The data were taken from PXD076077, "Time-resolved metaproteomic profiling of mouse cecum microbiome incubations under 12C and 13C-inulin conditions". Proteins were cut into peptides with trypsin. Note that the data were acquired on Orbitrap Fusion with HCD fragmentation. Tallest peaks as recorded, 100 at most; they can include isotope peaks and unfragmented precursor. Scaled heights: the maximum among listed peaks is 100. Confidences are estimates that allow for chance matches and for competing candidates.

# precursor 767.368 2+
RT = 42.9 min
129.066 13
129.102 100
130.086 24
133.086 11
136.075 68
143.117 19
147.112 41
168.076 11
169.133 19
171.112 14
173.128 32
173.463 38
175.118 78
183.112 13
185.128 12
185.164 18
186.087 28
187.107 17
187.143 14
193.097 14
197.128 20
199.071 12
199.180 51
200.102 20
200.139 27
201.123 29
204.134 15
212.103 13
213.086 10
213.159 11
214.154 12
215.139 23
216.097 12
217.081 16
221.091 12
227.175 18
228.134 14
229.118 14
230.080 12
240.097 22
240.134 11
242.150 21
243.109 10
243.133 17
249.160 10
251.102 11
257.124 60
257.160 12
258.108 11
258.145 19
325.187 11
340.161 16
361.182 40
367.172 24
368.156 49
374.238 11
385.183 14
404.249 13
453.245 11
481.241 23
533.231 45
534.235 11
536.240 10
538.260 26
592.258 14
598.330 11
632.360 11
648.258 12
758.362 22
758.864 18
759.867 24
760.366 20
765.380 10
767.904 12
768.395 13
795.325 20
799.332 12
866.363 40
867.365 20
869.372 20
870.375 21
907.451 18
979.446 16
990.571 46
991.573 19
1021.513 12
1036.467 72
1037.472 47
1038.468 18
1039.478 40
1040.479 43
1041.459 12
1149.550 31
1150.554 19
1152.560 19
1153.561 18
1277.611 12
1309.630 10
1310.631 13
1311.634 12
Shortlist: {"QGAQLGLAFDGDADR": 0.99}
Elemental formula: C64H100N20O24 | Monoisotopic mass: 1532.7219 Da | Share of listed intensity explained: 36% | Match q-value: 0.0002 | Stretches of unproven order: Q1-G2, G11-D12, A13-D14
Annotation:
175.118,y1
1036.467,y10
257.124,b3
368.156,b4-NH3
1037.472,y10 M+1
533.231,y5
866.363,y8
361.182,y3
1149.550,y11
186.087,b2
538.260,b6-NH3
367.172,b4-H2O
481.241,b5-NH3
758.362,precursor-H2O++
240.097,b3-NH3
242.150,internal GLA
795.325,y7
867.365,y8 M+1
1150.554,y11 M+1
758.864,precursor-H2O++ M+1
1038.468,y10 M+2
979.446,y9
385.183,b4
648.258,y6
1277.611,y12
168.076,b2-H2O
534.235,y5 M+1